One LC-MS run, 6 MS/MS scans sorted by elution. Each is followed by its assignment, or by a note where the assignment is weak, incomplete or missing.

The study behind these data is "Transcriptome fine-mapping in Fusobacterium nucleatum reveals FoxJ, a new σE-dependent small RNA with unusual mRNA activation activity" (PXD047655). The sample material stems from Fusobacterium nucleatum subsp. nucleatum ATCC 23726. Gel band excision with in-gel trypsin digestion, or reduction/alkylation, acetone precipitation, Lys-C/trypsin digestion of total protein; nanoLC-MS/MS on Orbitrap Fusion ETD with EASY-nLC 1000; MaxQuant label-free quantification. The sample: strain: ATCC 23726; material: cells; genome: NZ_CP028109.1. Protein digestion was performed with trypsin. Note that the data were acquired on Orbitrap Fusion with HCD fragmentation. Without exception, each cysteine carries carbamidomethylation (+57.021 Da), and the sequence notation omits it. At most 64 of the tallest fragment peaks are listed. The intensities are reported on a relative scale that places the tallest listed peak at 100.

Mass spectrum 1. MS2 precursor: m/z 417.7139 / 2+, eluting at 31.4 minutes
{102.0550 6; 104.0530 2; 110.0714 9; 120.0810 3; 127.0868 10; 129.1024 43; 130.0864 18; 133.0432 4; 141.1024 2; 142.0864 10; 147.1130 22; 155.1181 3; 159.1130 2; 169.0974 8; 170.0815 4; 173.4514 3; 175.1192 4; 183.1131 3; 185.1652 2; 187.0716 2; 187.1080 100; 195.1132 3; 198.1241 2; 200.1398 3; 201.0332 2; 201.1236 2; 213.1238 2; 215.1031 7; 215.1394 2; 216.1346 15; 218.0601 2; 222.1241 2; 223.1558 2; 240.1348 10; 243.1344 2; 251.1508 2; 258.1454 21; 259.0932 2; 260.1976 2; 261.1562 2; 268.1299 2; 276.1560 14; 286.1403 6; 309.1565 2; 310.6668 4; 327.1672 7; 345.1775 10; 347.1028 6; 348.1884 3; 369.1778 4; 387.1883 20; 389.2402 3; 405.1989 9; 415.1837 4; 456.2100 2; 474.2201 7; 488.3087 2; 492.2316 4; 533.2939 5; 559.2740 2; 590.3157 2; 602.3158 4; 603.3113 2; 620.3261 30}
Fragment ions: none made
Proposed peptide: unknown

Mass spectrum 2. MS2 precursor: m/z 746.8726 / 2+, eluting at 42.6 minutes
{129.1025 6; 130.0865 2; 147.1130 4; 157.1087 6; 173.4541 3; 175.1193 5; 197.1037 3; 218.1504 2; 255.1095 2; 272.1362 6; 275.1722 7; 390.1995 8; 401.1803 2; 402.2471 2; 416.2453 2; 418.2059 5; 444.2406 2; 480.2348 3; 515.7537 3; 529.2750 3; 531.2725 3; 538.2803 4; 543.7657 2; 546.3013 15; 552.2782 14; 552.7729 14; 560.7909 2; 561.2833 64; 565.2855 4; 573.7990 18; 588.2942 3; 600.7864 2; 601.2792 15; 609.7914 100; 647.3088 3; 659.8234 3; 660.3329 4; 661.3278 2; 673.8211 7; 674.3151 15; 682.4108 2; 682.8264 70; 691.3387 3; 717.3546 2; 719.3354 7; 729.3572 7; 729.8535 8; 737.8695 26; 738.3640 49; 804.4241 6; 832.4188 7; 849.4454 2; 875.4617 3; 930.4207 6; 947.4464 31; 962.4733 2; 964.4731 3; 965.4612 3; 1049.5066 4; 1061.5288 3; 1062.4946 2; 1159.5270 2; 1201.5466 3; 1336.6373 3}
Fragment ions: none made
Proposed peptide: no peptide assigned

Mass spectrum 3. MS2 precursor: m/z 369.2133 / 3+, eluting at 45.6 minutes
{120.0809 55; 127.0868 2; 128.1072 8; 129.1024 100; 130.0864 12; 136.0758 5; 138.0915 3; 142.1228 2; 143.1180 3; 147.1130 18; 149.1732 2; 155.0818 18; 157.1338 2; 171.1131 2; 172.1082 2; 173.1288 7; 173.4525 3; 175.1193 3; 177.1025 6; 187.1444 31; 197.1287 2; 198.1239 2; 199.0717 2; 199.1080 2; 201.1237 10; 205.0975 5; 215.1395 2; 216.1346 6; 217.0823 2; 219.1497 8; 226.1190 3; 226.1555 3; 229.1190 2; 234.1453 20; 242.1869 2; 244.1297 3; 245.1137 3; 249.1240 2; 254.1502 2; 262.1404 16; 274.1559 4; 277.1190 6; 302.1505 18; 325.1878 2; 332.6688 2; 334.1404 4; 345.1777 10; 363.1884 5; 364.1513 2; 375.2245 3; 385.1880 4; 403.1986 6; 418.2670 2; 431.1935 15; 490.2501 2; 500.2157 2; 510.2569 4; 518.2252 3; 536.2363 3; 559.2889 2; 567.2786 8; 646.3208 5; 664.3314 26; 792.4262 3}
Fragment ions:
* 120.0809 = F immonium
* 129.1024 = y1-H2O
* 130.0864 = y1-NH3
* 147.1130 = y1
* 173.1288 = a2
* 201.1237 = b2
* 216.1346 = y2-H2O
* 234.1453 = y2
* 302.1505 = internal PGF
* 332.6688 = y6++
* 334.1404 = internal GFE
* 345.1777 = y3-H2O
* 363.1884 = y3
* 364.1513 = internal FES
* 431.1935 = internal PGFE
* 510.2569 = y4
* 518.2252 = internal PGFES
* 567.2786 = y5
* 646.3208 = y6-H2O
* 664.3314 = y6
* 792.4262 = y7
Proposed peptide: VTLKPGFESK (0.99)
Theoretical neutral mass: 1104.6179 Da
Protein match: Cell shape-determining protein MreC (mreC, D5RAW3)
Protein positions: 247-256
Stretches of unproven order: V1-T2

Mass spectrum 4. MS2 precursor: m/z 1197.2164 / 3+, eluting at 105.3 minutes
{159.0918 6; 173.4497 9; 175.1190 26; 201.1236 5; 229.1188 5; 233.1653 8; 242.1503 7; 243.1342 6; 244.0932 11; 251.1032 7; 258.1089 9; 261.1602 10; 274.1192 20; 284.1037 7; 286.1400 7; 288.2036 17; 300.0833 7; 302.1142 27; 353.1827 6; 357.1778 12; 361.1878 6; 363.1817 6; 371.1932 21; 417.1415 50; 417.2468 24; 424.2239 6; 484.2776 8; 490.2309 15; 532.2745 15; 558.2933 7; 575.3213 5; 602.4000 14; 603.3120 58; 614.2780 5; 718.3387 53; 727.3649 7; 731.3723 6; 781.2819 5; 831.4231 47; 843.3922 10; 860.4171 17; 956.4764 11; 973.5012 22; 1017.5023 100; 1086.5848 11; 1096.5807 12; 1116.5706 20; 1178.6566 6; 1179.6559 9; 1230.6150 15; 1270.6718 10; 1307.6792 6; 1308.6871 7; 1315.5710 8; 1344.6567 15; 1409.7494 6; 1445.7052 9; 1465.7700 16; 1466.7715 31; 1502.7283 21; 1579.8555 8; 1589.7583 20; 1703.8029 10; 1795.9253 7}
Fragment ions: none made
Proposed peptide: unidentified

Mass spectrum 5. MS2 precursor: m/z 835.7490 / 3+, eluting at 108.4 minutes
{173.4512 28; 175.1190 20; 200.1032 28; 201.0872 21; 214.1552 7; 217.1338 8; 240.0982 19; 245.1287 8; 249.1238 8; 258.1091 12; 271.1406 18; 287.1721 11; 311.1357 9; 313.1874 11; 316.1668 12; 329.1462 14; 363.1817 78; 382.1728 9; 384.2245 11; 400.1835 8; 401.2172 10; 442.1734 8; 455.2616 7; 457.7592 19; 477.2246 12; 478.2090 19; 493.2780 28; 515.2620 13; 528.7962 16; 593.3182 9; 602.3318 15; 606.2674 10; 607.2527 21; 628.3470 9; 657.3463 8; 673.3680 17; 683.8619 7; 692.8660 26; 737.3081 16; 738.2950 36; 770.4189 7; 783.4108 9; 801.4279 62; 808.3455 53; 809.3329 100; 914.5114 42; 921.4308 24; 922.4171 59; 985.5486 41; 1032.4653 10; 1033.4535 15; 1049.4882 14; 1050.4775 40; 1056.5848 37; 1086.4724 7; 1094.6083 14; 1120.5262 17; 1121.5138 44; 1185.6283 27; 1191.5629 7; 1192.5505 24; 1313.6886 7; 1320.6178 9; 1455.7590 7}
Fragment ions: none made
Proposed peptide: unknown
Part of the spectrum fits: KGTPFAAQIAAEQAAQIAMENGMR, charge 3, m/z 835.42; its peaks: y1 175.1190, b3 287.1721, y3 363.1817, b4 384.2245, y4 477.2246, b6 602.3318, y5 606.2674, b7 673.3680, y6 737.3081, b8 801.4279, y7 808.3455, b9 914.5114, y8 921.4308, b10 985.5486, y9 1049.4882, b11 1056.5848, y10 1120.5262, b12 1185.6283, y11 1191.5629, b13 1313.6886, b15 1455.7590

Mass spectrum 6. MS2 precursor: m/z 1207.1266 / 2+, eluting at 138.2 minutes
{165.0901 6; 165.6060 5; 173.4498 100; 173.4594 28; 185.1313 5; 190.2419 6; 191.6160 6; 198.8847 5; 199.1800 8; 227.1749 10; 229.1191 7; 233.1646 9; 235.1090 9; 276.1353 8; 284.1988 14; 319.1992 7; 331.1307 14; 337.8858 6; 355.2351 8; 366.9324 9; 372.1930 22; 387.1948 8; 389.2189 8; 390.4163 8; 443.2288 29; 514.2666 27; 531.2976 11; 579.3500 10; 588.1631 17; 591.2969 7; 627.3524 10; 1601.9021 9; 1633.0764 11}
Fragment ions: none made
Proposed peptide: unknown